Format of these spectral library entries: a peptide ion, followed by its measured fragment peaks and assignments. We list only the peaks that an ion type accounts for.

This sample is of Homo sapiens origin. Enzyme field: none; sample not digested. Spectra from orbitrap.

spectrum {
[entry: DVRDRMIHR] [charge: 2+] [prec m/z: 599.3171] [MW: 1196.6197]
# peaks
110.071;0.20 <Imm-H>
112.087;0.07 <Imm-R-17>
157.108;0.08 <y1-18>
175.119;0.57 <y1>
187.108;0.10 <a2>
371.204;0.07 <b3>
486.231;0.12 <b4>
532.799;0.22 <y8-18^2>
556.302;0.12 <y4>
695.378;0.06 <y5-17>
712.403;0.25 <y5>
810.409;0.16 <y6-17>
869.431;0.10 <b7-17>
1006.489;0.10 <b8-17>
1023.518;0.24 <b8>
1065.573;0.69 <y8-17>
1082.597;0.47 <y8>
1197.626;1.00 <precursor>
}
Chance of being right: 0.99

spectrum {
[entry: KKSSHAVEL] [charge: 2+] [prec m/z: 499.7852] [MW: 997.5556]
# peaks
72.082;0.31 <Imm-V>
84.081;0.61 <Imm-K-17>
86.097;0.35 <Imm-L/I>
102.056;0.04 <Imm-E>
110.072;0.06 <Imm-H>
132.102;0.17 <y1>
243.134;0.87 <y2-18>
261.145;0.14 <y2>
320.182;0.30 <b6^2>
383.168;0.13 <int SSHA>
425.725;0.14 <b8-17^2>
490.779;0.07 <precursor-18^2>
568.318;0.13 <b5>
611.363;0.20 <a6>
622.330;0.25 <b6-17>
639.358;0.30 <b6>
710.429;0.43 <a7>
738.426;1.00 <b7>
742.373;0.06 <y7>
867.470;0.99 <b8>
870.467;0.12 <y8>
998.565;0.93 <precursor>
}
Chance of being right: 0.99